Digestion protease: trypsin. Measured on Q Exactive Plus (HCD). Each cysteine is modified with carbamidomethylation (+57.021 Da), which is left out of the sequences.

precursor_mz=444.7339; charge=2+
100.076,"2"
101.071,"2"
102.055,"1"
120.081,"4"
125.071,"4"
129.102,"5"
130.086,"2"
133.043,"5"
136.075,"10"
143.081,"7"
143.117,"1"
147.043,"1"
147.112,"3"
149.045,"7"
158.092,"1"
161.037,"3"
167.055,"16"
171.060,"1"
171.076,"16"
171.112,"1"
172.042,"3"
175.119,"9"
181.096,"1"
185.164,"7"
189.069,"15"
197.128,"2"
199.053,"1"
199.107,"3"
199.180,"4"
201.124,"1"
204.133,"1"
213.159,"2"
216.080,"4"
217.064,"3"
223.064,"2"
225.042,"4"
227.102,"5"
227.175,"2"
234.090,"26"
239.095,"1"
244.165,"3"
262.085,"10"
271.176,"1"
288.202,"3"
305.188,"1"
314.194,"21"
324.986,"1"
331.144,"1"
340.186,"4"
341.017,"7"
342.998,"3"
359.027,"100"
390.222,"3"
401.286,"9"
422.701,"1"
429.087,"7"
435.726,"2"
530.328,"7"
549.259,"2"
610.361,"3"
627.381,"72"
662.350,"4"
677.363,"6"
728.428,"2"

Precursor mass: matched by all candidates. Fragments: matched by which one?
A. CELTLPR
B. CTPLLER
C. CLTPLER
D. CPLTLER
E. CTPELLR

Selected: E, CTPELLR.

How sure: 0.99
Ions assigned: 175.119 -> y1, 288.202 -> y2, 401.286 -> y3, 530.328 -> y4, 627.381 -> y5, 314.194 -> y5^2, 728.428 -> y6, 262.085 -> b2, 158.092 -> y1-NH3, 271.176 -> y2-NH3, 305.188 -> y5-H2O^2, 133.043 -> a1, 234.090 -> a2, 331.144 -> a3, 435.726 -> p-H2O^2, 340.186 -> internal-PEL, 102.055 -> imm(E)